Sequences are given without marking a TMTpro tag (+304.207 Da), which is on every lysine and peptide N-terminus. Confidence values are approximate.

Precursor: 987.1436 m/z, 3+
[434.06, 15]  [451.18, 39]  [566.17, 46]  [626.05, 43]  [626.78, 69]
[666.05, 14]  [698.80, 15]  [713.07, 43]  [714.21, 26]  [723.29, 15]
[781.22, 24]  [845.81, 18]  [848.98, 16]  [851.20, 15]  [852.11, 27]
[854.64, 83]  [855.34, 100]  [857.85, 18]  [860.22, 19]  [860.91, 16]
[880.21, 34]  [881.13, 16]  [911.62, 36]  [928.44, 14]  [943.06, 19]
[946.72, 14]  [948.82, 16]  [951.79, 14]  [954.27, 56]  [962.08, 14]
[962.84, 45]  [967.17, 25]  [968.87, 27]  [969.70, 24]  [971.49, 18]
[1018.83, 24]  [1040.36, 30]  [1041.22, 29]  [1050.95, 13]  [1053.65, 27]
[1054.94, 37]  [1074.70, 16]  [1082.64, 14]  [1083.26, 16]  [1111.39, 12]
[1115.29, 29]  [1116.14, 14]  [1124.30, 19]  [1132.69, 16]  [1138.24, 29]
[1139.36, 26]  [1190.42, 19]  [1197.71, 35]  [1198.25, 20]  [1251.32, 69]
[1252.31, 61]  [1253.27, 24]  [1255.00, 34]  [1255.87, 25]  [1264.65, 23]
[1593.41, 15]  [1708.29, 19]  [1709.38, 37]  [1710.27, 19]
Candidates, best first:
#1 EFAEVSGNLPDEQEM[Dioxidation]SFFDK | strong, 85%
Modifications: dioxidation on M15
Molecular formula: C118[13C]14H197N25[15N]4O45S
Precursor error: -0.0 ppm
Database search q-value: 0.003
Marked peaks:
  434.06 b1 or y1-17
  451.18 y1
  566.17 y2
  713.07 y3
  714.21 y3 isotope
  723.29 b11-18^2
  781.22 b4
  845.81 y11-18^2
  855.34 y11^2
  860.22 y4
  860.91 b13^2
  880.21 b5
  881.13 b5 isotope
  911.62 y12^2
  967.17 b6
  1040.36 y15^2
  1124.30 b17^2
  1138.24 b8
  1139.36 b8 isotope
  1190.42 y18^2
  1197.71 b18^2
  1251.32 b9
  1252.31 b9 isotope
  1255.00 b19^2

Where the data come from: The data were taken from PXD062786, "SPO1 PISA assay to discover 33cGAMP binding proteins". The sample was taken from Bacillus phage SPO1. Sample conditions: material: phage-infected cell lysate; extract: soluble protein after heat treatment (PISA); multiplexed conditions: buffer control, 3′3′-cGAMP 200 µM, 3′3′-cGG 200 µM; heat gradient 48–58 °C. The proteins underwent trypsin digestion. The instrument in this experiment was Orbitrap Eclipse; ions were fragmented by CID. The fragment scans are low resolution (about ±0.5 m/z).